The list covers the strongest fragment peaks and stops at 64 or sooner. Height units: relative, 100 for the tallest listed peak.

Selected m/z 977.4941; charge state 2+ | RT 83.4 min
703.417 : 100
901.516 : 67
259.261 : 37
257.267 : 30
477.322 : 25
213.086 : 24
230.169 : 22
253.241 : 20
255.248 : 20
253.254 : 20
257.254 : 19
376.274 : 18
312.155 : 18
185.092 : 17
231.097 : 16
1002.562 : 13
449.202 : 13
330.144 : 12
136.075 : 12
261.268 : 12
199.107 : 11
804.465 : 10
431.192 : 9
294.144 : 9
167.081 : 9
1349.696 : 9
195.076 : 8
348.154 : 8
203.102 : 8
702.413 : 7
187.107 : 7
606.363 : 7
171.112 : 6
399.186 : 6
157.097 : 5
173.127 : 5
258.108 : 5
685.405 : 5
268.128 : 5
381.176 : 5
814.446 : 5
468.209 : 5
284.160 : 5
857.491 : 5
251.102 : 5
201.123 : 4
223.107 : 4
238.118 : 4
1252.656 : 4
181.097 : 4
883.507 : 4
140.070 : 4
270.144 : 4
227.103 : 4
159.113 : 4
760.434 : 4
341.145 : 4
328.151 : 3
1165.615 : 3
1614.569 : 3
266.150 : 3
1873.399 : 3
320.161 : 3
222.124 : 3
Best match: ETVSSTPSYTPTPETK(tmt), 0.99
Modifications: a TMT 6/10/11-plex tag on K16; Calculated monoisotopic mass: 1952.9782 Da; Explained intensity: 64%
Explained peaks: y1 376.27, y2 477.32, y3 606.36, y4 703.42, y5 804.47, y6 901.52, y7 1002.56, y8 1165.62, y9 1252.66, b2 231.10, y4-H2O 685.41, y6-H2O 883.51, b2-H2O 213.09, b3-H2O 312.16, b4-H2O 399.19, a2 203.10, PS-CO internal 157.10, VS-CO internal 159.11, PS-H2O internal 167.08, TP-CO internal 171.11, TV-CO internal 173.13, TP-H2O internal 181.10, PS internal 185.09, VS internal 187.11, TP internal 199.11, TV internal 201.12, SY-CO internal 223.11, PE internal 227.10, SY internal 251.10, TPE internal 328.15, PSY-H2O internal 330.14, PSY internal 348.15, TPSY internal 449.20, imm. Y 136.08, cleaved tag 230.17

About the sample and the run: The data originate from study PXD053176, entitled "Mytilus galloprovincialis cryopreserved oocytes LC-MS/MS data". The sample was obtained from Mytilus galloprovincialis. Experimental condition: material: oocytes; multiplexed conditions: seawater control, DMSO 1.5 M, ethylene glycol 1.5 M, each cryoprotectant with flash freezing or monitored slow freezing; fraction: 1. Digestion was done with trypsin. Data acquired on LTQ Orbitrap Elite.